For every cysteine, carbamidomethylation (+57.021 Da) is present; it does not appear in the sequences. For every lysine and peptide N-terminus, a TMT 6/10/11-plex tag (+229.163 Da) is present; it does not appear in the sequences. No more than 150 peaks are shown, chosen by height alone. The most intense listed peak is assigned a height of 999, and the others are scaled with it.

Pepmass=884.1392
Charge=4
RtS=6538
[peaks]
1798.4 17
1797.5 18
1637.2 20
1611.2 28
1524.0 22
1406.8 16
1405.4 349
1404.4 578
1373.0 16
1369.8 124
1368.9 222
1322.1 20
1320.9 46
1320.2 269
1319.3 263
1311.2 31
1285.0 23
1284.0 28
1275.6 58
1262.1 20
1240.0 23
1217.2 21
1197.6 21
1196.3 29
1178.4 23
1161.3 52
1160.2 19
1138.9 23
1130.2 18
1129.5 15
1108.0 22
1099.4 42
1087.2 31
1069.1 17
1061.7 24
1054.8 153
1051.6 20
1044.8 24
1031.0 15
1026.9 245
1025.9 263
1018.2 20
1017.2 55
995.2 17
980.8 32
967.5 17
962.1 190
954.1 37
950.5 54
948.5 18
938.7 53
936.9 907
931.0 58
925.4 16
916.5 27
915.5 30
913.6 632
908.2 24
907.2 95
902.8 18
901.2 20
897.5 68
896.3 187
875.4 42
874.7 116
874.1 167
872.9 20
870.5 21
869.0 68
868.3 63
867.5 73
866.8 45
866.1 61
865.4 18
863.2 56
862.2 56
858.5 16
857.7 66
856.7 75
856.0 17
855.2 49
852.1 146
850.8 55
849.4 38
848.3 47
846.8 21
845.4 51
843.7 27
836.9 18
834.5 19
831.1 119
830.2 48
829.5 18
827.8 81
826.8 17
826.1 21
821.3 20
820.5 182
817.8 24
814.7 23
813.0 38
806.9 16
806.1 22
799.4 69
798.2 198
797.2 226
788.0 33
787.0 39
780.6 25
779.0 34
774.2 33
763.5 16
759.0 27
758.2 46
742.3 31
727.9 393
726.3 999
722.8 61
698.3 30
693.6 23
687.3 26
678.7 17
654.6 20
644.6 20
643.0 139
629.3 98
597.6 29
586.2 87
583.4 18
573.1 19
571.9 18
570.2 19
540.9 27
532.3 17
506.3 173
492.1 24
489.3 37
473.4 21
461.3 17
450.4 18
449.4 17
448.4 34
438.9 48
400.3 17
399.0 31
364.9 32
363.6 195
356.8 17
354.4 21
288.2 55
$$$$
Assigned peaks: y2 +LR (288.2), y5 +PED (629.3), y6 +P (726.3), y6++ (363.6), y7 +A (797.2), y8 +V (896.3), y14++ (742.3), y18++ (980.8), y22++ (1262.1), b7++ (506.3), b8++ +C (586.2), b9++ +I (643.0), b12++ +CEE (852.1), b14++ +GY (962.1), b15++ +Q (1025.9), b16++ +G (1054.8), b20++ (1284.0), b21++ +A (1319.3), b22++ +V (1368.9), b23++ +A (1404.4)
Candidate: GHCQEGLCICEEGYQGPDCSAVAPPEDLR, confident
Precursor error: -1.2 ppm | From protein: Tenascin-R (Tnr, Q8BYI9) | Position in protein: 305-333 | Organism: Mus musculus | Observed mass: 3532.528 Da

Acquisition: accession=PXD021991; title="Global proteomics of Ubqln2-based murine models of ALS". Species in the dataset: Homo sapiens and Mus musculus. Conditions of this sample: material: hippocampus; tmt channels: Ubqln2 knockout and wild type littermates mixed; method: TMT10-plex SPS-MS3, Orbitrap Fusion; fraction: 10. Digestion of the proteins employed trypsin. Peptide fragmentation: CID. Expect fragment mass errors of up to 0.5 m/z.